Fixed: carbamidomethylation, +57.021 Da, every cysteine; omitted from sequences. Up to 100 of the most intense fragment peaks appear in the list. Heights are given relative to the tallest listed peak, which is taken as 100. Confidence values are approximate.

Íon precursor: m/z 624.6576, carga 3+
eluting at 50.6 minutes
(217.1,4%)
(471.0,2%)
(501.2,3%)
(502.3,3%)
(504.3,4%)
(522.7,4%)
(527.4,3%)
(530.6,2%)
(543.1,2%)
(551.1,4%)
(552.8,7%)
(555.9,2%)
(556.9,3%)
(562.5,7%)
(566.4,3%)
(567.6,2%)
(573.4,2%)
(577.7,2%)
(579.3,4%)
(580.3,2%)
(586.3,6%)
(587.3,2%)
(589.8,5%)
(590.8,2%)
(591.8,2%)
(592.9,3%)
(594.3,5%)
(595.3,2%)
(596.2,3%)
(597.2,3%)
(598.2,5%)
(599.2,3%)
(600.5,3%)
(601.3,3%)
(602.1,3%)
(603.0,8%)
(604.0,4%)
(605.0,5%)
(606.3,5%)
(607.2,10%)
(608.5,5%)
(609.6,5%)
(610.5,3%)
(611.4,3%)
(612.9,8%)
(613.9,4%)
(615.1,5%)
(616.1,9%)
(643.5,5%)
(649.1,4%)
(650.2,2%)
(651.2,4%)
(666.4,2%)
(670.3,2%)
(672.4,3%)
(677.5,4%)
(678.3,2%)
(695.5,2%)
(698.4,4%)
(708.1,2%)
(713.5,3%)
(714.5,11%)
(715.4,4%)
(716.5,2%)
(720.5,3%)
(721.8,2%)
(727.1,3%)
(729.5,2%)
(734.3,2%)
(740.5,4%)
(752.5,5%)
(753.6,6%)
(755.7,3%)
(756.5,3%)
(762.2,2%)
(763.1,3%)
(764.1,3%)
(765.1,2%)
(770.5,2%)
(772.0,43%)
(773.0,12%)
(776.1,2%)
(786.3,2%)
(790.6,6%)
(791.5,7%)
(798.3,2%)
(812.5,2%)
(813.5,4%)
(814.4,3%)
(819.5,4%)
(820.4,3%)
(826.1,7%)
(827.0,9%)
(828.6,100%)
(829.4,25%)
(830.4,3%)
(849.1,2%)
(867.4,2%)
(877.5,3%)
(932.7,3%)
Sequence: SEIDMNEIKVFYQKK
Confidence: very high
Modifications: none
Formula: C84H134N20O26S
Theoretical neutral mass: 1870.9499 Da
Precursor mass error: +0.6 ppm
Intensity explained: 30%
Backbone bonds with an ion: 4 of 14
From protein: Annexin A1 (Anxa1, P10107)
Taxon: Mus musculus
Neutral mass: 1870.951 Da
Order not fixed by the main ion series: S1-E2, M5-K9, V10-K15
Peak annotations:
217.1	b2
714.5	y11(2+)
772.0	y12(2+)
812.5	y6
828.6	y13(2+)

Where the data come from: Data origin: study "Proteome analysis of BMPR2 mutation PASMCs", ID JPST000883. Source organism: Mus musculus. Experimental condition: material: pulmonary artery smooth muscle cells; genotype: BMPR2 mutant, PERK conditional knockout; treatment: hypoxia. Peptides were generated by digestion with trypsin. Instrument of acquisition: Orbitrap Fusion ETD. Fragment m/z values are accurate only to about 0.5.